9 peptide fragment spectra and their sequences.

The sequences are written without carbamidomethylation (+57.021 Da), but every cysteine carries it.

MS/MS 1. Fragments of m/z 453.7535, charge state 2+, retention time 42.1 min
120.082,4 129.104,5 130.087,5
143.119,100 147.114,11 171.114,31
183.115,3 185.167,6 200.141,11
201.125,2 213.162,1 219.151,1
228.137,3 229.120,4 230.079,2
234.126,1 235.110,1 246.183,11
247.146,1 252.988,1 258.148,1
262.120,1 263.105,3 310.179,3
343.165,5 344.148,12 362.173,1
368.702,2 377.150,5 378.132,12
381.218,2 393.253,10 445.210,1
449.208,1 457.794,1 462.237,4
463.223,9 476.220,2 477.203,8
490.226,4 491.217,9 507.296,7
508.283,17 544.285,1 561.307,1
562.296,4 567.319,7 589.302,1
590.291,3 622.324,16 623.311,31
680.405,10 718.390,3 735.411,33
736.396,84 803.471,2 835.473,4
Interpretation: AVIDN[+0.9840]FVK
Confidence in the match: very strong
Modifications: deamidation on N5; Bond coverage: 7 of 7; Order not shown by the fragments: none
Peak identities: immonium F 120.082, y1-H2O 129.104, y1-NH3 130.087, a2 143.119, y1 147.114, b2 171.114, internal VI-CO 185.167, internal ID-CO 201.125, internal VI 213.162, internal FV-CO 219.151, internal ID 229.120, internal N[+0.9840]F-CO 235.110, y2 246.183, internal FV 247.146, internal N[+0.9840]F 263.105, internal IDN[+0.9840] 344.148, internal N[+0.9840]FV 362.173, y6++ 368.702, internal DN[+0.9840]F 378.132, b4-H2O 381.218, y3 393.253, internal DN[+0.9840]FV 477.203, internal IDN[+0.9840]F 491.217, y4 508.283, y5 623.311, y6-H2O 718.390, y6 736.396, y7 835.473

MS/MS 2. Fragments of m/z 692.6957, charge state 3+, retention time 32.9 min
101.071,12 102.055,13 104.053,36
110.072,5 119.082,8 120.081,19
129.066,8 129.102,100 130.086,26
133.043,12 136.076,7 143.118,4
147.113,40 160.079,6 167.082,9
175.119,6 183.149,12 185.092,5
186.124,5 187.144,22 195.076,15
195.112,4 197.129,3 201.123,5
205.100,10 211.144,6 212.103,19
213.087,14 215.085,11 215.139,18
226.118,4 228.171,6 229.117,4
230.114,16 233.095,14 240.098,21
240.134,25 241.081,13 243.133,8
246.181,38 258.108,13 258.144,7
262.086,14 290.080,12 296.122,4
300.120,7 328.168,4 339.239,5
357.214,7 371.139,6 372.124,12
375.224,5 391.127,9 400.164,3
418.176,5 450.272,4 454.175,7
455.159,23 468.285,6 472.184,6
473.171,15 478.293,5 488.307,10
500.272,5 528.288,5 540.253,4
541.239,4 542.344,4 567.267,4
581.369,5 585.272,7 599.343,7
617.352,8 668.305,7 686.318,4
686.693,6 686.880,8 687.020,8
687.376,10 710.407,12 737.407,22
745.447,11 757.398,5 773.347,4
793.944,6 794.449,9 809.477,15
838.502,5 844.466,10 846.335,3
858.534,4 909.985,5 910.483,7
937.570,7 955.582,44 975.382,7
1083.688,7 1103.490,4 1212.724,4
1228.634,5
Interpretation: QEMTLTCEKPIKELEVK
Confidence in the match: very strong
Modifications: only the fixed ones; Bond coverage: 15 of 16; Order not shown by the fragments: Q1-E2
Peak identities: a1 101.071, immonium E 102.055, immonium M 104.053, y1-H2O 129.102, y1-NH3 130.086, immonium C(cam) 133.043, y1 147.113, internal PI-CO 183.149, internal TL-CO 187.144, internal TL-H2O 197.129, internal EV-CO 201.123, internal MT-CO 205.100, internal PI 211.144, internal MT-H2O 215.085, internal TL 215.139, y2-H2O 228.171, internal EV 229.117, a2 230.114, internal MT 233.095, b2-H2O 240.098, internal EK-H2O 240.134, b2-NH3 241.081, internal EL 243.133, y2 246.181, b2 258.108, internal EK 258.144, internal TC 262.086, internal CE 290.080, internal KPI 339.239, y3-H2O 357.214, b3-H2O 371.139, b3-NH3 372.124, y3 375.224, internal TCE 391.127, internal CEK-H2O 400.164, internal CEK 418.176, internal EKPI 468.285, b4-H2O 472.184, b4-NH3 473.171, y8++ 478.293, y4 488.307, internal KELE 500.272, y9++ 542.344, internal PIKEL 581.369, b5-H2O 585.272, y5-H2O 599.343, y5 617.352, b6-H2O 686.318, parent-H2O+++ 686.693, y11++ 686.880, parent-NH3+++ 687.020, y11++ 13C 687.376, internal PIKELE 710.407, y12++ 737.407, y6 745.447, y13++ 793.944, y13++ 13C 794.449, y14++ 844.466, y7 858.534, y15++ 909.985, y15++ 13C 910.483, y8-H2O 937.570, y8 955.582, b8-H2O 975.382, y9 1083.688, b9-H2O 1103.490, y10 1212.724

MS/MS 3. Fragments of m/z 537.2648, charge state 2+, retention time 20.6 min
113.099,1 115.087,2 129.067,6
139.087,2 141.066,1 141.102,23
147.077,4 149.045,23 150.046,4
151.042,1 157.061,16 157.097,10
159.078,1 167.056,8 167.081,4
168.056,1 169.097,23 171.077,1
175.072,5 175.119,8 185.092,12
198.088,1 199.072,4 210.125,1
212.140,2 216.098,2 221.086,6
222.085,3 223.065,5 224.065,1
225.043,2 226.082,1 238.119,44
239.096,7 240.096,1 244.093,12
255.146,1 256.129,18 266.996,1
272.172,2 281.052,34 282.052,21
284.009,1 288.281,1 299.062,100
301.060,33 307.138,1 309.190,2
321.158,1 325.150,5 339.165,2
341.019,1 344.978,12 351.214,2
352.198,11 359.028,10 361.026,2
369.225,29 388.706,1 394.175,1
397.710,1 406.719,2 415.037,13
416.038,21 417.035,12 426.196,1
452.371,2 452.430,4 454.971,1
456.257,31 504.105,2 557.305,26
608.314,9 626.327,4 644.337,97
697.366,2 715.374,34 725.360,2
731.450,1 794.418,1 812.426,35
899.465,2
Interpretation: SSSPASTSPPR
Confidence in the match: very strong
Modifications: none; Bond coverage: 9 of 10; Order not shown by the fragments: none
Peak identities: a2 147.077, b2-H2O 157.061, b2 175.072, y1 175.119, internal SPA-H2O 238.119, b3-H2O 244.093, y2-NH3 255.146, internal SPA 256.129, y2 272.172, y3-H2O 351.214, y3-NH3 352.198, y3 369.225, y8-H2O++ 397.710, y8++ 406.719, y4 456.257, y5 557.305, y6-H2O 626.327, y6 644.337, y7-H2O 697.366, y7 715.374, y8-H2O 794.418, y8 812.426, y9 899.465

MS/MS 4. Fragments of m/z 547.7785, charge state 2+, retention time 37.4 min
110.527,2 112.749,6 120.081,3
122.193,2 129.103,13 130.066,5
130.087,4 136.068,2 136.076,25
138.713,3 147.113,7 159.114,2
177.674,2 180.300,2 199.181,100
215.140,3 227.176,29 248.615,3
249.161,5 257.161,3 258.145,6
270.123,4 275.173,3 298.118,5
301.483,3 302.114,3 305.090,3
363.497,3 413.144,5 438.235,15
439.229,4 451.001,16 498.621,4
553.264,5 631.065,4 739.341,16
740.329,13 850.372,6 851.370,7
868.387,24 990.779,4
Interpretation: LLQ[+0.9840]WDYQK
Confidence in the match: very strong
Modifications: deamidation on Q3; Bond coverage: 6 of 7; Order not shown by the fragments: none
Peak identities: y1-H2O 129.103, y1-NH3 130.087, immonium Y 136.076, y1 147.113, a2 199.181, b2 227.176, y2-H2O 257.161, y2-NH3 258.145, y2 275.173, internal WD 302.114, y3 438.235, y4 553.264, y5 739.341, y6-H2O 850.372, y6 868.387

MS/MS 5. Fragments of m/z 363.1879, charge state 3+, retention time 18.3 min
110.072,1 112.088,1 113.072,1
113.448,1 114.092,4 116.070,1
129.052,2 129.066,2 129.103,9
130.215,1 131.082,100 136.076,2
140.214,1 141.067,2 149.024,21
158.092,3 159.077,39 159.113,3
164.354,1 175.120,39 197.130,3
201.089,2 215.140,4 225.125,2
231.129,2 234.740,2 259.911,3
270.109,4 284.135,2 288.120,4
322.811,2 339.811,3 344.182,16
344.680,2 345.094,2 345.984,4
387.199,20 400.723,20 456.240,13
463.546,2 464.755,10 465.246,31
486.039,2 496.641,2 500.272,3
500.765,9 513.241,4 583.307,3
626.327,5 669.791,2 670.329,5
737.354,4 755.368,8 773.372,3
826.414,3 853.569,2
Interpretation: SAQ[+0.9840]LSGRPDR
Confidence in the match: very strong
Modifications: deamidation on Q3; Bond coverage: 6 of 9; Order not shown by the fragments: S5-R7, P8-D9
Peak identities: immonium R-NH3 112.088, a2 131.082, b2-H2O 141.067, y1-NH3 158.092, b2 159.077, y1 175.120, internal AQ[+0.9840] 201.089, b3-H2O 270.109, b3 288.120, y6++ 344.182, y3 387.199, y7++ 400.723, y8-H2O++ 456.240, y8++ 465.246, y9++ 500.765, y6-NH3 670.329

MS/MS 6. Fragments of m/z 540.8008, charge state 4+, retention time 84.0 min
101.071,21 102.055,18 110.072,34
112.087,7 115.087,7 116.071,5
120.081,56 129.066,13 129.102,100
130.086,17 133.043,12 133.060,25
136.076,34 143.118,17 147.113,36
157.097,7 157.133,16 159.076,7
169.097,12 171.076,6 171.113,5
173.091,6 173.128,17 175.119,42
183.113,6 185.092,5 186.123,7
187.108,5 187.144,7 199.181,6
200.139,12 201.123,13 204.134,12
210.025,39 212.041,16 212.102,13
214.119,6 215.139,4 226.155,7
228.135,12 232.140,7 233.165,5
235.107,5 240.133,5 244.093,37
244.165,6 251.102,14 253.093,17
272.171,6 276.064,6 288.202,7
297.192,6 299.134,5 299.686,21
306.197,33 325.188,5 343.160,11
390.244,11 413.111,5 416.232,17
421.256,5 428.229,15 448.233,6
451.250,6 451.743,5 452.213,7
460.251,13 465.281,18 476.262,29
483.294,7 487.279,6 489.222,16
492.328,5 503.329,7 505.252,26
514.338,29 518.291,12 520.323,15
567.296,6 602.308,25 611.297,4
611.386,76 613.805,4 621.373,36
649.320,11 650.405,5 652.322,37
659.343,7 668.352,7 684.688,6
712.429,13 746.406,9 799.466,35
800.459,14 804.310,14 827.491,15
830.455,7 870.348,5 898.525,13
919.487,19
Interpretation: LGLHVTPSNVDQVSTPPAAKK as its M+1 isotope
Confidence in the match: strong
Modifications: none; Bond coverage: 12 of 20; Order not shown by the fragments: L1-G2, L3-H4, P7-N9, V10-D11, P17-K20
Peak identities: immonium Q 101.071, immonium H 110.072, y1-H2O 129.102, y1-NH3 130.086, a2 143.118, y1 147.113, b2 171.113, internal PAA 240.133, internal PSN 299.134, y6++ 306.197, internal VDQ 343.160, b4 421.256, b9-H2O++ 451.250, b9-NH3++ 451.743, b9++ 460.251, internal PPAAK 465.281, a5 492.328, y5 514.338, b5 520.323, b11++ 567.296, y6 611.386, b6 621.373, y7 712.429, y8 799.466, y9 898.525, b9 919.487

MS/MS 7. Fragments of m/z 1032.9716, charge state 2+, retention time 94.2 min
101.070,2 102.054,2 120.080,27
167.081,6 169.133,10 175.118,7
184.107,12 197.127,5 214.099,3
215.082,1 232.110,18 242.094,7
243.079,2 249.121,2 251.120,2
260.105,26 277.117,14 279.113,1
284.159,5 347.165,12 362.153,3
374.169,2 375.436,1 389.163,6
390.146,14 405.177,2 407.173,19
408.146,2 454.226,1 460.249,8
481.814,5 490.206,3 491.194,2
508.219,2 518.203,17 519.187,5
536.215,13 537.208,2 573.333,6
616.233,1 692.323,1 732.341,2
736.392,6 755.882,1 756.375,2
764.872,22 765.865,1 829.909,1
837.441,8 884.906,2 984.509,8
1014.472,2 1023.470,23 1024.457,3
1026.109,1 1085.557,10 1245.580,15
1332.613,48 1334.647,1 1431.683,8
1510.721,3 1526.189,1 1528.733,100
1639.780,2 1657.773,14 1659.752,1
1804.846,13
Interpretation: QMFEPVSCTFTYLLGDR as its M+1 isotope
Confidence in the match: strong
Modifications: only the fixed ones; Bond coverage: 14 of 16; Order not shown by the fragments: Q1-M2, G15-D16
Peak identities: a1 101.070, immonium E 102.054, immonium F 120.080, internal PV-CO 169.133, y1 175.118, internal PV 197.127, a2 232.110, b2-H2O 242.094, b2-NH3 243.079, internal TF 249.121, internal MF-CO 251.120, b2 260.105, internal FE 277.117, internal MF 279.113, internal PVS 284.159, y3 347.165, internal FEP 374.169, b3-H2O 389.163, b3-NH3 390.146, b3 407.173, y4 460.249, a4 508.219, b4-H2O 518.203, b4-NH3 519.187, b4 536.215, y5 573.333, b6 732.341, y6 736.392, y13++ 764.872, y7 837.441, y8 984.509, parent-H2O++ 1023.470, y9 1085.557, y10 1245.580, y11 1332.613, y12 1431.683, y13-H2O 1510.721, y13 1528.733, y14-H2O 1639.780, y14 1657.773, y15 1804.846

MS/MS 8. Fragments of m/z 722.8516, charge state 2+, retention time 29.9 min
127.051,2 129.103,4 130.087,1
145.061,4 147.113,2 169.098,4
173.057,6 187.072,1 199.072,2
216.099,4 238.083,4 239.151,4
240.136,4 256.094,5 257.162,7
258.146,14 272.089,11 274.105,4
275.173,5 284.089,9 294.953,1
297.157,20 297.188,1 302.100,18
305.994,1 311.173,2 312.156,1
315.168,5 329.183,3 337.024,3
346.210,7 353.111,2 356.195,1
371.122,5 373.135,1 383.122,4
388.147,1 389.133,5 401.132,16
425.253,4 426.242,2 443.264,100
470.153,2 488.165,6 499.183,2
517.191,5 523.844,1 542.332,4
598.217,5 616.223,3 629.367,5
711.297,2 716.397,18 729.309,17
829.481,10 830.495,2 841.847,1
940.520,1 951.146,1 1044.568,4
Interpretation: [+43.0058]-GNGESQLSSVPAQK
Confidence in the match: strong
Modifications: carbamylation on the N-terminus; Bond coverage: 9 of 13; Order not shown by the fragments: G1-E4, S5-Q6
Peak identities: y1-H2O 129.103, y1-NH3 130.087, y1 147.113, internal PA 169.098, internal GE 187.072, internal SQ 216.099, internal GES-H2O 256.094, y2-H2O 257.162, y2-NH3 258.146, internal GES 274.105, y2 275.173, internal PAQ 297.157, y3-NH3 329.183, y3 346.210, internal NGES 388.147, y4-H2O 425.253, y4 443.264, y5 542.332, y6 629.367, y7 716.397, y8 829.481, y9-NH3 940.520, y10 1044.568

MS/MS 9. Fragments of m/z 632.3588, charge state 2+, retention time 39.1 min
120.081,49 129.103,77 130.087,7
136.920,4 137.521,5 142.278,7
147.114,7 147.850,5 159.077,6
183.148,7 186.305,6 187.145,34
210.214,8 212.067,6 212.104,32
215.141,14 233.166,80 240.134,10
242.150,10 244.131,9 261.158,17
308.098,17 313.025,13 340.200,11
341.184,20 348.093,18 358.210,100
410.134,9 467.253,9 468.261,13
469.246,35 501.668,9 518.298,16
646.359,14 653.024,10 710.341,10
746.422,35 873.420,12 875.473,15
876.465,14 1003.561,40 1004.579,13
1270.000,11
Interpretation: FIKEFLQPNK
Confidence in the match: very strong
Modifications: none; Bond coverage: 6 of 9; Order not shown by the fragments: F1-I2, F5-Q7
Peak identities: immonium F 120.081, y1-H2O 129.103, y1-NH3 130.087, y1 147.114, internal PN 212.104, a2 233.166, internal LQ 242.150, y2-NH3 244.131, b2 261.158, y3-H2O 340.200, y3-NH3 341.184, y3 358.210, y4-H2O 468.261, y4-NH3 469.246, b4 518.298, y6 746.422, y7 875.473, b8 1003.561

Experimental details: In terms of species, the sample is from Homo sapiens. Digest: trypsin. Fragmentation = HCD.